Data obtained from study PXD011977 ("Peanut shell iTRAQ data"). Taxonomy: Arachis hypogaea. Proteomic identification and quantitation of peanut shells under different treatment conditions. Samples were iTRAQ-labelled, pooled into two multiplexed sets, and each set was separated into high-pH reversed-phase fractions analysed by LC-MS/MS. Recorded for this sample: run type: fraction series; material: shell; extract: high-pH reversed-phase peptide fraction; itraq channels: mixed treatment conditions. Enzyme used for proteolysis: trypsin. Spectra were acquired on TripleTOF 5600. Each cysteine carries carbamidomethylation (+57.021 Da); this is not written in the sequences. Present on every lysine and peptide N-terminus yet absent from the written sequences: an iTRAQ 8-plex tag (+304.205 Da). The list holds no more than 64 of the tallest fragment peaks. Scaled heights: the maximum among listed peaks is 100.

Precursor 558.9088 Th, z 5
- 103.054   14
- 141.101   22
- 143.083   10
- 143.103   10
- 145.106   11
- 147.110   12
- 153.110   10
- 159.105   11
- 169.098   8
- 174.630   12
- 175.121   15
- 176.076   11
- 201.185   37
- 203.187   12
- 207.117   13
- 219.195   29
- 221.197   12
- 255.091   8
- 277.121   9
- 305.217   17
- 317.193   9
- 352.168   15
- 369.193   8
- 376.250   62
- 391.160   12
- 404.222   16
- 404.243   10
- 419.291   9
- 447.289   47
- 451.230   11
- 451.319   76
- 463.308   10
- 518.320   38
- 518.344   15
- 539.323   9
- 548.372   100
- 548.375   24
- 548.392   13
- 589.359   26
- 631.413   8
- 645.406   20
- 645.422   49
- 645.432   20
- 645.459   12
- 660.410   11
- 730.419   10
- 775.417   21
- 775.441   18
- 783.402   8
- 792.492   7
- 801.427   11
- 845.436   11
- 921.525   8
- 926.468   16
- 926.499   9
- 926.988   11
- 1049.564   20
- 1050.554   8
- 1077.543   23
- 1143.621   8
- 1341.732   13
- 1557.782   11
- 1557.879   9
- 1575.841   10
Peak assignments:
451.319 → y(1)
548.372 → y(2)
645.422 → y(3)
792.492 → y(4)
376.250 → b(1)
447.289 → b(2)
518.320 → b(3)
589.359 → b(4)
660.410 → b(5)
775.417 → b(6)
1143.621 → b(9)
1341.732 → b(11)
1575.841 → b(13)
926.468 → b(15)^2+
419.291 → a(2)
143.083 → internal AA
Peptide: AAAAADPDRVVFSFEFFPPK - firm, 99%
Calculated mass: 2789.5002 Da
Mass error: +2.7 ppm
Matched intensity: 44%
Backbone bonds with an ion: 14 of 19
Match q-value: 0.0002